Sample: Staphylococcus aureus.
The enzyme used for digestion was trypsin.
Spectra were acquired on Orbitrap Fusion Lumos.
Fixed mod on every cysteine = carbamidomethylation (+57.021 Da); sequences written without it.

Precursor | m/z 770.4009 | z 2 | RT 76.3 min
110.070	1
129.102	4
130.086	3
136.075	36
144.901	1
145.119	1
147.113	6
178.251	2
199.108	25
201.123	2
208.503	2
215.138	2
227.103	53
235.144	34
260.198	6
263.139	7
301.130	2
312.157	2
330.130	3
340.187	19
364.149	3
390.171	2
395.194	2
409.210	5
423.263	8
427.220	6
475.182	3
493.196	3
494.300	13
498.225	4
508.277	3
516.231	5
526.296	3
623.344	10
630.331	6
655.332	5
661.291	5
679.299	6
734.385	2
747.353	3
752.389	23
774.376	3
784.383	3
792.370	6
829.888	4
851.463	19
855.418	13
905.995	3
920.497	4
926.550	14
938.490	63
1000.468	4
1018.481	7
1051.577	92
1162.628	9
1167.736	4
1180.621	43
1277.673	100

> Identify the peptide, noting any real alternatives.
VYPELSVEEAYIK
Assignment confidence: 99%

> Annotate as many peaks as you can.
147.113 = y1 | 260.198 = y2 | 423.263 = y3 | 494.300 = y4 | 623.344 = y5 | 752.389 = y6 | 851.463 = y7 | 938.490 = y8 | 1051.577 = y9 | 526.296 = y9++ | 1180.621 = y10 | 1277.673 = y11 | 263.139 = b2 | 129.102 = y1-H2O | 130.086 = y1-NH3 | 734.385 = y6-H2O | 630.331 = y11-H2O++ | 235.144 = a2 | 199.108 = int. PE-CO | 201.123 = int. LS | 227.103 = int. PE | 330.130 = int. EEA | 340.187 = int. PEL | 390.171 = int. YPE | 427.220 = int. PELS | 493.196 = int. EEAY | 655.332 = int. PELSVE | 136.075 = immonium Y

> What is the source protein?
Aminopeptidase (EIH03_11305, A0AB37XS82), residues 161 to 173 (shared; other genes: 8).